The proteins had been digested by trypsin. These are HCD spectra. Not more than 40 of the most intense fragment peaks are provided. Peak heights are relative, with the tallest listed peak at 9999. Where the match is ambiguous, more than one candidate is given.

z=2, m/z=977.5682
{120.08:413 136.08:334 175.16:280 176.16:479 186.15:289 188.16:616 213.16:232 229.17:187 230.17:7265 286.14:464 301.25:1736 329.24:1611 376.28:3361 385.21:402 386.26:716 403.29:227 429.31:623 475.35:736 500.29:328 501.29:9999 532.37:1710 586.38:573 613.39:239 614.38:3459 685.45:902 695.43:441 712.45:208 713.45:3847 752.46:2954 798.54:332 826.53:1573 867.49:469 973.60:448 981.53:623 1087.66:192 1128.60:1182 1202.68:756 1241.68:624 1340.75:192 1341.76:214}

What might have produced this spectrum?
(+229.16)-VGDIVIFNDGYGVK(+229.16), 99%

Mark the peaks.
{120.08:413[imm. F] 136.08:334[imm. Y] 175.16:280[?] 176.16:479[?] 186.15:289[?] 188.16:616[?] 213.16:232[internal IV] 229.17:187[?] 230.17:7265[whole tag] 286.14:464[internal GDI] 301.25:1736[a1] 329.24:1611[b1] 376.28:3361[y1] 385.21:402[internal GDIV] 386.26:716[b2] 403.29:227[?] 429.31:623[?] 475.35:736[y2] 500.29:328[?] 501.29:9999[b3] 532.37:1710[y3] 586.38:573[a4] 613.39:239[?] 614.38:3459[b4] 685.45:902[a5] 695.43:441[y4] 712.45:208[?] 713.45:3847[b5] 752.46:2954[y5] 798.54:332[a6] 826.53:1573[b6] 867.49:469[y6] 973.60:448[b7] 981.53:623[y7] 1087.66:192[?] 1128.60:1182[y8] 1202.68:756[b9] 1241.68:624[y9] 1340.75:192[y10] 1341.76:214[y10 isotope]}

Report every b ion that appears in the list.
b1, b2, b3, b4, b5, b6, b7 and b9.

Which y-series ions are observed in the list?
y1, y2, y3, y4, y5, y6, y7, y8, y9 and y10.

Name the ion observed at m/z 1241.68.
m/z 1241.68 is labelled y9, which refers to the last 9 residues (IFNDGYGVK), charge 1+.

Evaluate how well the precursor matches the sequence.
The m/z should be 977.5561 in theory, so the error is +12.3 ppm.